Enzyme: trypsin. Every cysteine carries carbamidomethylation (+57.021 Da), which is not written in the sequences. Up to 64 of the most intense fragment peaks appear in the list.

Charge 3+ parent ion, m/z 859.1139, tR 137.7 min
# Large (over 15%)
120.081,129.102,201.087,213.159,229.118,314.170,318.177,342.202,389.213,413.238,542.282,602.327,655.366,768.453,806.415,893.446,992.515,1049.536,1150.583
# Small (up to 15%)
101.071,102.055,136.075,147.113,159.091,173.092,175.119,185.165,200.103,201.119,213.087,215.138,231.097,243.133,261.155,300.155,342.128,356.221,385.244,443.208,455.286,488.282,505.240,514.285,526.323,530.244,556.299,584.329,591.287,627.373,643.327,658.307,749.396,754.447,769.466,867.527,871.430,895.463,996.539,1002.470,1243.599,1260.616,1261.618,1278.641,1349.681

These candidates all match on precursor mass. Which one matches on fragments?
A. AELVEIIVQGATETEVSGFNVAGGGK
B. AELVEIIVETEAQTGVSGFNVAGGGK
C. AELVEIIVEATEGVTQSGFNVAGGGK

B
Count the b and y ions that match: 17 for A, 20 for B and 17 for C.

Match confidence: near certain, 99%
Peak identities: immonium Q at 101.07; immonium E at 102.06; immonium F at 120.08; y1-H2O at 129.10; y1 at 147.11; a2 at 173.09; internal LV-CO at 185.17; internal AQ at 200.10; b2 at 201.09; internal ET-H2O at 213.09; internal LV at 213.16; internal EL-CO at 215.14; internal VE at 229.12; internal ET at 231.10; internal EL at 243.13; y3 at 261.16; b3 at 314.17; y4 at 318.18; internal ELV at 342.20; a4 at 385.24; y5 at 389.21; b4 at 413.24; internal LVEI at 455.29; y6 at 488.28; a5 at 514.29; b5 at 542.28; y7 at 602.33; a6 at 627.37; b6 at 655.37; y8 at 749.40; b7 at 768.45; y9 at 806.42; y10 at 893.45; y11 at 992.52; y12 at 1049.54; y13 at 1150.58; y14-NH3 at 1261.62; y14 at 1278.64; y15 at 1349.68